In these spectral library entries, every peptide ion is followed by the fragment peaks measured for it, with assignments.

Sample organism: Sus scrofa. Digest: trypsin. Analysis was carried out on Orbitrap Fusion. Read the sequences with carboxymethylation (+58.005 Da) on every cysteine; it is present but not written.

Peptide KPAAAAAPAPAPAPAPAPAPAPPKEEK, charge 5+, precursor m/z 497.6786
160.061 66
166.050 86
169.098 270 PA internal
175.120 86
183.077 249
197.130 62
200.104 285
215.140 68
240.135 71 PAA internal
265.120 51
266.152 63 PAP internal
289.189 99
309.194 50
337.189 384 APAP internal
339.703 44 b8++
364.206 94 y6++
376.690 174
408.225 44
411.230 64 y12+++
437.239 47
438.235 54
439.267 44 b5
443.229 87
448.251 259 y8++
453.245 107 PAAAAA internal
459.265 53 b11++
480.248 43
489.243 46
503.322 98
505.280 315 PAPAPA internal
507.794 50 b12++
510.307 162 b6
521.347 49
528.281 98
531.269 125
532.295 212 y10++
543.307 42 b13++
560.275 45
581.344 362 b7
584.285 54
586.785 96
616.341 143 y12++
630.345 58 y5
632.367 208
647.351 60
655.326 48
657.328 73
673.372 124
700.386 71 y14++
703.377 104
714.348 78
727.403 358 y6
749.434 199 b9
752.377 99
776.396 61
795.430 999
815.404 58
841.460 45
843.392 53
895.493 294 y8
906.462 137
917.523 137 b11
966.529 44 y9
1063.582 120 y10
Confidence: 99%

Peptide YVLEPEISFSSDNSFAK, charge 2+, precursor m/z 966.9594
168.067 180
173.493 580
186.077 123
197.044 106
199.108 132
201.125 178 y2-NH3
204.087 421
226.118 122
227.103 135
235.145 553 a2
243.136 205
245.076 153
263.140 554 b2
263.958 127
274.093 209
342.205 138 VLE internal
353.718 142
366.138 157
376.225 316 b3
413.561 144
426.818 129
505.271 232 b4
614.202 117
632.188 129
697.227 178
714.834 214 y13++
715.349 257
768.361 171 y7
774.356 158
846.427 218
855.382 254 y8
865.408 159
891.956 201
904.448 251
917.430 193
942.457 166
1002.455 325 y9
1089.492 403 y10
1202.587 185 y11
1258.578 192
1305.622 185
1338.674 178
1411.696 184
1428.671 895 y13
1429.667 999 y13 isotope
Confidence: 90%

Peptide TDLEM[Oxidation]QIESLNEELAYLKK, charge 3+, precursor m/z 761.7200
171.077 347
187.144 183
189.087 419 a2
201.124 236 SL internal
215.139 307 LE-CO internal
217.083 962 b2
243.135 263 LE internal
275.209 318 y2
276.103 297 M[Oxidation]Q internal
312.156 202 b3-H2O
330.168 278 b3
387.136 254
388.293 332 y3
389.188 257 M[Oxidation]QI internal
441.200 202 b4-H2O
459.211 277 b4
518.231 294 LEM[Oxidation]Q internal
551.251 380
551.359 609 y4
616.325 281
622.396 532 y5
654.370 231 y11++
718.891 234 y12++
719.387 319 y12++ isotope
734.314 355 b6
735.481 467 y6
757.460 285
775.430 294 y13++
829.380 199 b7-H2O
830.444 203
830.951 297 y14-NH3++
831.450 392 y14-NH3++ isotope
839.960 204
842.480 205
847.394 215 b7
864.520 538 y7
870.545 196
881.472 267
912.980 308 y15++
913.479 535 y15++ isotope
970.541 195
977.487 257
978.001 392
985.047 421
993.565 575 y8
999.577 285
1021.058 285
1022.062 310
1034.546 259
1045.457 212 b9-H2O
1058.581 589
1090.583 192 y9-NH3
1098.653 313
1107.612 999 y9
1197.724 428
1220.695 281 y10
1231.642 257
1307.725 807 y11
1309.709 184
1310.799 209
1419.755 291 y12-NH3
1436.771 642 y12
1437.767 696 y12 isotope
1549.849 225 y13
Confidence: 99%